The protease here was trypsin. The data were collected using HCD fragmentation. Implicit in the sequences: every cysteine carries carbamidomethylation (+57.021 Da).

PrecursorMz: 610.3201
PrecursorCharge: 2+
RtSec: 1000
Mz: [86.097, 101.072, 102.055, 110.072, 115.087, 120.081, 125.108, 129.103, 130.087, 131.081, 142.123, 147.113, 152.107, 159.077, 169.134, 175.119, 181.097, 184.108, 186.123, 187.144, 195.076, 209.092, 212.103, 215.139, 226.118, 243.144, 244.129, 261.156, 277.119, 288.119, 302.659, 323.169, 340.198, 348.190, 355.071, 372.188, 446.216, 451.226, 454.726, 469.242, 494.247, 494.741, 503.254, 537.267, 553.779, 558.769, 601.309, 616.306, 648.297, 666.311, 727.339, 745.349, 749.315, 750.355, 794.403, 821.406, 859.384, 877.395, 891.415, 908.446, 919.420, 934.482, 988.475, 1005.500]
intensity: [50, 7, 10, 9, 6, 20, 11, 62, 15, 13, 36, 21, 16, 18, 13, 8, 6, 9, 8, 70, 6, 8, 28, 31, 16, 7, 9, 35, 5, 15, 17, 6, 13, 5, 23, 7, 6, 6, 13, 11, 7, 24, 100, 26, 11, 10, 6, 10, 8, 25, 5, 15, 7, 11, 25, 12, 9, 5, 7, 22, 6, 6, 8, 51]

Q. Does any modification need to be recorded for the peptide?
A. Negative.

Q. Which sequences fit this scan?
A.
- LTPNKEFENK [99%]

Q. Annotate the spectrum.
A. y1+ = 147.113, y2+ = 261.156, y4+ = 537.267, y5+ = 666.311, y6+ = 794.403, y7+ = 908.446, y7++ = 454.726, y8+ = 1005.500, y8++ = 503.254, y9++ = 553.779, b2+ = 215.139, y1-H2O+ = 129.103, y1-NH3+ = 130.087, y2-H2O+ = 243.144, y2-NH3+ = 244.129, y3-H2O+ = 372.188, y5-H2O+ = 648.297, y7-NH3+ = 891.415, y7-NH3++ = 446.216, y8-NH3+ = 988.475, y8-H2O++ = 494.247, y8-NH3++ = 494.741, a2+ = 187.144, prec-H2O++ = 601.309, PN-CO internal = 184.108, PN internal = 212.103, EF internal = 277.119, PNK internal = 340.198, PNKE internal = 469.242, PNKEF internal = 616.306, PNKEFE internal = 745.349, L/I immonium = 86.097, E immonium = 102.055, F immonium = 120.081

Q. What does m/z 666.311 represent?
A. The annotation at m/z 666.311 is y5+, which stands for the last 5 residues (EFENK), charge 1+.